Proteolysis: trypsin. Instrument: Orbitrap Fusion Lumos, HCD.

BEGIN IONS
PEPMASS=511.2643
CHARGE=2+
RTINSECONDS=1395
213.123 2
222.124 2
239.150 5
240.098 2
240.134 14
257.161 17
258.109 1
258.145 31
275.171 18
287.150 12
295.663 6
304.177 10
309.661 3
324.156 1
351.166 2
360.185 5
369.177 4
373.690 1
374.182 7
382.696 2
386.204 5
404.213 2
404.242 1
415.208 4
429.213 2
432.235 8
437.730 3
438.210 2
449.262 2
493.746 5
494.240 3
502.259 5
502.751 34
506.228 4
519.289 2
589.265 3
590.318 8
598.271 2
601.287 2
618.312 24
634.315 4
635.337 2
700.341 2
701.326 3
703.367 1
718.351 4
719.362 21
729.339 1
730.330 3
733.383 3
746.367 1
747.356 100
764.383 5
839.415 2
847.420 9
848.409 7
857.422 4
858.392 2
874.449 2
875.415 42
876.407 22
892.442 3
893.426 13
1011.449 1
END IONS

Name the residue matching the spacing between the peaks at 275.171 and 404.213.
Measured gap 129.042 versus residue mass 129.043: a match to glutamate (E).

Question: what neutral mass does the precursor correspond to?
Computed: 1020.514 Da. Method: (m/z − 1.00728) × 2.

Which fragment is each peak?
275.17 y(2) +QK; 404.21 y(3) +E; 718.35 y(5) +QW; 874.45 y(6) +R; 437.73 y(6)++; 304.18 b(2) +FR; 432.24 b(3) +Q; 618.31 b(4) +W; 309.66 b(4)++; 747.36 b(5) +E; 374.18 b(5)++; 875.42 b(6) +Q; 438.21 b(6)++; 257.16 y(2)-H2O; 258.15 y(2)-NH3; 386.20 y(3)-H2O; 700.34 y(5)-H2O; 701.33 y(5)-NH3; 351.17 y(5)-NH3++; 287.15 b(2)-NH3; 415.21 b(3)-NH3; 601.29 b(4)-NH3; 729.34 b(5)-H2O; 730.33 b(5)-NH3; 858.39 b(6)-NH3; 404.24 a(3); 590.32 a(4); 719.36 a(5); 847.42 a(6); 502.26 prec-H2O++; 502.75 prec-NH3++; 240.10 int EQ-H2O; 258.11 int EQ

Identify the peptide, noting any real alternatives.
{"FRQWEQK": 0.99}
Further peaks fit a co-eluting peptide: SVREHTEGDPSLVDESKR/4 at m/z 511.00, with 519.29 y(4); 634.32 y(5); 733.38 y(6); 1011.45 b(9)